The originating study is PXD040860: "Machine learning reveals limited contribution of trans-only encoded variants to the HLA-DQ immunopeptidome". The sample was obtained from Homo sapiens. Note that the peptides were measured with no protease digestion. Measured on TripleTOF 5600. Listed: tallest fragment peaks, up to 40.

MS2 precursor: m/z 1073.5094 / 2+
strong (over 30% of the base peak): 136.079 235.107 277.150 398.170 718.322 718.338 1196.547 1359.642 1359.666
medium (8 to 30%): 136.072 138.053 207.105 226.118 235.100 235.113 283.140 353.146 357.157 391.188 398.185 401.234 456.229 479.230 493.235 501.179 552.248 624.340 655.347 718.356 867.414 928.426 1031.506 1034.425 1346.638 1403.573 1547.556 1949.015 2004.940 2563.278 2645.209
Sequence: SFYLLYYTEFTPTEKDE, 90%
Precursor error: +9.9 ppm
Bonds covered: 7 of 16
Species: Homo sapiens
Residues the ladder does not order: S1-F2, T8-T11, P12-E14, K15-E17
Explained peaks:
mz,ion
207.105,a2
235.107,b2
391.188,y3
398.170,b3
493.235,b4-H2O
624.340,b5
718.322,y6
1196.547,y10
1359.642,y11